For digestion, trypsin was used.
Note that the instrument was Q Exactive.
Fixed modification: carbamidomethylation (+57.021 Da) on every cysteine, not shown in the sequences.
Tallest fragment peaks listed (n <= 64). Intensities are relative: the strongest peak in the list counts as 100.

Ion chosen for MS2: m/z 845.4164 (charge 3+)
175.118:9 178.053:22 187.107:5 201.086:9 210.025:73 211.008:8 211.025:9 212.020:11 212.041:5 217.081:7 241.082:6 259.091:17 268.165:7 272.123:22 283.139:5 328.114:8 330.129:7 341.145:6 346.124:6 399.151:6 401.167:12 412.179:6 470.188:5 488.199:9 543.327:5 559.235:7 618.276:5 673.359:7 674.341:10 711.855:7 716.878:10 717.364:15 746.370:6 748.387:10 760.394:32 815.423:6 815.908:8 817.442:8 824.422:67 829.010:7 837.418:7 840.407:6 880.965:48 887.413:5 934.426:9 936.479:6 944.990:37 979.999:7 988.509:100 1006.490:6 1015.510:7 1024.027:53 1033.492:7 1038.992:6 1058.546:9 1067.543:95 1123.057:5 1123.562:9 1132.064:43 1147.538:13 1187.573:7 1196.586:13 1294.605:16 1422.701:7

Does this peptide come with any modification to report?
None.

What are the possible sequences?
AAEESASQIQSSAQRLETQVSASR
Certainty: secure

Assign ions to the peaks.
175.12 y1, 748.39 y7, 673.36 y12^2, 716.88 y13^2, 760.39 y14^2, 824.42 y15^2, 880.97 y16^2, 944.99 y17^2, 988.51 y18^2, 1024.03 y19^2, 1067.54 y20^2, 1132.06 y21^2, 1196.59 y22^2, 272.12 b3, 401.17 b4, 488.20 b5, 559.24 b6, 887.41 b9, 815.42 y15-H2O^2, 815.91 y15-NH3^2, 936.48 y17-NH3^2, 980.00 y18-NH3^2, 1015.51 y19-NH3^2, 1058.55 y20-H2O^2, 1123.06 y21-H2O^2, 1187.57 y22-H2O^2, 470.19 b5-H2O, 187.11 int. VS, 201.09 int. AE, 217.08 int. ES, 241.08 int. EE-H2O, 259.09 int. EE, 328.11 int. EES-H2O, 330.13 int. AEE, 346.12 int. EES, 1123.56 y21-H2O^2+i

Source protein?
Laminin subunit beta-3 (LAMB3, Q13751, Homo sapiens), residues 855 to 878.

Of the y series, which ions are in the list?
y1, y7, y12, y13, y14, y15, y16, y17, y18, y19, y20, y21 and y22.